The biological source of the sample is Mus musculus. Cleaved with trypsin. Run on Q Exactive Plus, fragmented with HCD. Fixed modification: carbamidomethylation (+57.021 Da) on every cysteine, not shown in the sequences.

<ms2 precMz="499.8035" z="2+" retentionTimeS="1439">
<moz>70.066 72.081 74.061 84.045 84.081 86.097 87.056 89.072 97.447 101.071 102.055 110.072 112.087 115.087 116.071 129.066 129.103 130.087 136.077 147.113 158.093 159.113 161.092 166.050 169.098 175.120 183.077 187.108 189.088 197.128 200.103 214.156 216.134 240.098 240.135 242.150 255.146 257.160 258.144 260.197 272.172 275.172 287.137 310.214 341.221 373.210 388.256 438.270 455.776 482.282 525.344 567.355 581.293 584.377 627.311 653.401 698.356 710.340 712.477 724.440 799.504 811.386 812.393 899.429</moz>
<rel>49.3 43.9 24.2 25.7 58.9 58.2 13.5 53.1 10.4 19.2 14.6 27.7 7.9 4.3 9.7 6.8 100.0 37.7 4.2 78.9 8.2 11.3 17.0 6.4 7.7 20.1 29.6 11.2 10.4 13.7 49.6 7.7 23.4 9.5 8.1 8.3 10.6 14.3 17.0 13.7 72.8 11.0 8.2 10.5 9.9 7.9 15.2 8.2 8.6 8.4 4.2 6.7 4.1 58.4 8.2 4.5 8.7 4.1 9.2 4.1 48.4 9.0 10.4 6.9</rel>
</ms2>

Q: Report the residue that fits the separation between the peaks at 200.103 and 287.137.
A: gap=87.034; residue=serine (S); residue mass=87.032

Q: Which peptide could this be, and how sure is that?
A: AQSKPVLQK - confident

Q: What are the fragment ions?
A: y1-H2O = 129.10 | y1 = 147.11 | immonium K-NH3 = 84.08 | y5 = 584.38 | immonium L/I = 86.10 | b2 = 200.10 | immonium P = 70.07 | y7 = 799.50 | immonium V = 72.08 | y1-NH3 = 130.09 | b2-NH3 = 183.08 | immonium Q-NH3 = 84.05 | int SK = 216.13 | immonium Q = 101.07 | y2-NH3 = 258.14 | y3 = 388.26 | y2-H2O = 257.16 | int PV = 197.13 | y2 = 275.17 | int PVL = 310.21 | int VLQ = 341.22 | y6 = 712.48 | y8-NH3++ = 455.78 | int LQ = 242.15 | b3 = 287.14 | int PVLQ = 438.27 | int LQ-CO = 214.16 | y5-NH3 = 567.36 | b7 = 724.44

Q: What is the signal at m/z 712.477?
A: That's y6 at m/z 712.477, in other words the last 6 residues (KPVLQK), charge 1+.

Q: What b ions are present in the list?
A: b2, b3 and b7.